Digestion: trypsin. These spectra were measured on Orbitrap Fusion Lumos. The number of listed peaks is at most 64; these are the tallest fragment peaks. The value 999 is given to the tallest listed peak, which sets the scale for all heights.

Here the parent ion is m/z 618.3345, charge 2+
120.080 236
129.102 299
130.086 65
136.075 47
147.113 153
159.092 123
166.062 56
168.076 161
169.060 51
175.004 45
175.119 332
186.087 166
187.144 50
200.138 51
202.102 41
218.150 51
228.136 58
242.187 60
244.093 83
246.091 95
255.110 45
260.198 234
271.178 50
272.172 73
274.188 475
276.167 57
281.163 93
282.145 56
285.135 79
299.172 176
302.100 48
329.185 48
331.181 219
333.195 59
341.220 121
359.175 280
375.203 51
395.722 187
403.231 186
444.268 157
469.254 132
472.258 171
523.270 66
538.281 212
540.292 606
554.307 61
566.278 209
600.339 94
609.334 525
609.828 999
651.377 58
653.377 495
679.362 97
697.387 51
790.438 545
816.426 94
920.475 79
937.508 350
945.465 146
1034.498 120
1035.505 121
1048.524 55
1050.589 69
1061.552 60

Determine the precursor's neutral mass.
Subtract 1.00728 from the m/z and multiply the result by 2: 1234.654 Da.

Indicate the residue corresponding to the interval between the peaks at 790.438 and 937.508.
Between the peaks lies a gap of 147.070, matching phenylalanine (F), for which the residue mass is 147.068.

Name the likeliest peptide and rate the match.
#1 QGIFHIHEVR [99%]

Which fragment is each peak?
120.080 = imm. F; 168.076 = b2-H2O; 169.060 = b2-NH3; 175.119 = y1; 186.087 = b2; 271.178 = a3; 274.188 = y2; 281.163 = b3-H2O; 282.145 = b3-NH3; 285.135 = int(FH); 299.172 = b3; 395.722 = y6²⁺; 403.231 = y3; 469.254 = y7²⁺; 523.270 = y4-NH3; 540.292 = y4; 554.307 = y9²⁺; 566.278 = b5-NH3; 609.334 = parent-H2O²⁺; 609.828 = parent-NH3²⁺; 653.377 = y5; 679.362 = b6-NH3; 790.438 = y6; 816.426 = b7-NH3; 920.475 = y7-NH3; 937.508 = y7; 945.465 = b8-NH3; 1050.589 = y8; 1061.552 = b9

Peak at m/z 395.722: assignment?
The signal at m/z 395.722 corresponds to y6²⁺, namely the last 6 residues (HIHEVR), charge 2+.

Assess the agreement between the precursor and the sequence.
The mass error is -2.1 ppm, as the calculated m/z is 618.3358.

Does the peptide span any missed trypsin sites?
None present.